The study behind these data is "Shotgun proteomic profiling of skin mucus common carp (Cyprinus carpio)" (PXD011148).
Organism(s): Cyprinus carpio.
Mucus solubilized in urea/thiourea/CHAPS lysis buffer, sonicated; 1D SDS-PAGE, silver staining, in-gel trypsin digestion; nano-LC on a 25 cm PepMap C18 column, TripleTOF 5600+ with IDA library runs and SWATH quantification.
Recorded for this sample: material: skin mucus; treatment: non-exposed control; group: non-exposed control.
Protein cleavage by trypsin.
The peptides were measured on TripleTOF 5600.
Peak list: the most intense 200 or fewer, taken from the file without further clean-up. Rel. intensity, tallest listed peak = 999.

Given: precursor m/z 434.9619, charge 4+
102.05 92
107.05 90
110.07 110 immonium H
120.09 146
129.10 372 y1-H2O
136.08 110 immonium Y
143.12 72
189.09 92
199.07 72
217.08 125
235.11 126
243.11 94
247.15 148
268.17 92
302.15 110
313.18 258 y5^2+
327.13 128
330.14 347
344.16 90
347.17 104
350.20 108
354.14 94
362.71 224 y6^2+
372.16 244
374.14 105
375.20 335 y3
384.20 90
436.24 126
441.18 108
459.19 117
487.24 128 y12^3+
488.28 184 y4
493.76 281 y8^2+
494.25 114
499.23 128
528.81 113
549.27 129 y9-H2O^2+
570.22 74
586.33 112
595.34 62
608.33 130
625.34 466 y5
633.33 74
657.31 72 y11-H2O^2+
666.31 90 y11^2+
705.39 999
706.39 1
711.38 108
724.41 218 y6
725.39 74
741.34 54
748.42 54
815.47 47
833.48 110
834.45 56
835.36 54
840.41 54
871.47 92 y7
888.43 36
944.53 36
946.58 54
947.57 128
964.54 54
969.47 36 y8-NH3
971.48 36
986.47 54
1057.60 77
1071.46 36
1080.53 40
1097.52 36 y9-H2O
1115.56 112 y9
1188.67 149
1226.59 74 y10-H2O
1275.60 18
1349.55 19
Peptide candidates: {"NYKSEEDFVHINNK": 0.99}
Precursor mass error: +1.1 ppm | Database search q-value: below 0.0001 | Neutral mass: 1735.818 Da | Order not shown by the fragments: N1-Y2, S4-E5, N12-K14